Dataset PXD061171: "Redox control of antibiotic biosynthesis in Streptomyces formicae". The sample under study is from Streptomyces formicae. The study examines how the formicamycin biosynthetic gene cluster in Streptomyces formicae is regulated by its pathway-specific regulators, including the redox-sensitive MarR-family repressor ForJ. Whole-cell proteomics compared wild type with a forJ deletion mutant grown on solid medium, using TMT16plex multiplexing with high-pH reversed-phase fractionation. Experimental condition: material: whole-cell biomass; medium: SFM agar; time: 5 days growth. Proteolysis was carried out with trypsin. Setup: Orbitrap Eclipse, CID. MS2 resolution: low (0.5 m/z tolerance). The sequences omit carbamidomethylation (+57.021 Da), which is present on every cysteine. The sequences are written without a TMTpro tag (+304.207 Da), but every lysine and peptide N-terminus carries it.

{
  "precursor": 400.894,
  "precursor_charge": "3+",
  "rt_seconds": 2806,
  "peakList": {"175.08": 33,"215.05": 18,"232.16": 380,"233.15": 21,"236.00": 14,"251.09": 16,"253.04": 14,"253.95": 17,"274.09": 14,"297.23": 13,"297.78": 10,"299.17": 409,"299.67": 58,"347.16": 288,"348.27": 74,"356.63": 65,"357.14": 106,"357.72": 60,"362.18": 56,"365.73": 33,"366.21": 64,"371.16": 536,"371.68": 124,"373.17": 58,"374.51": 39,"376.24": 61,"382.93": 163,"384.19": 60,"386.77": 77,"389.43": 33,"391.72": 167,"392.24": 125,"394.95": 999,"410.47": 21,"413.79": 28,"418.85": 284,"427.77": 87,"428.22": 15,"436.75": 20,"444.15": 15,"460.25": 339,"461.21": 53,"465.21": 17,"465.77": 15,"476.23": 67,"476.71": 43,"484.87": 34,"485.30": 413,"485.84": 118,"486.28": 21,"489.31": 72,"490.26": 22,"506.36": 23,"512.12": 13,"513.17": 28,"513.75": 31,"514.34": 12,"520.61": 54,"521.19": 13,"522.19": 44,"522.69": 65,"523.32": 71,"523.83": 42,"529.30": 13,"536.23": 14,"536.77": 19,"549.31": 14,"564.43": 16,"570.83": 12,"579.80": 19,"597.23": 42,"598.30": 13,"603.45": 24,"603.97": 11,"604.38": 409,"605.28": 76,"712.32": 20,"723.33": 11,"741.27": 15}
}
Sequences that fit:
* AIDHLDGR | confident
Monoisotopic mass: 1199.6583 Da | Intensity explained: 67% | Backbone bonds with an ion: 7 of 7
Peak assignments: 175.08 -> y(1), 232.16 -> y(2), 347.16 -> y(3), 460.25 -> y(4), 597.23 -> y(5), 299.17 -> y(5)++, 712.32 -> y(6), 357.14 -> y(6)++, 376.24 -> b(1), 489.31 -> b(2), 604.38 -> b(3), 371.16 -> b(4)++, 427.77 -> b(5)++, 485.30 -> b(6)++, 513.75 -> b(7)++, 418.85 -> b(5)-H2O++, 394.95 -> p-H2O+++, 461.21 -> y(4) 13C, 490.26 -> b(2) 13C, 598.30 -> y(5) 13C, 605.28 -> b(3) 13C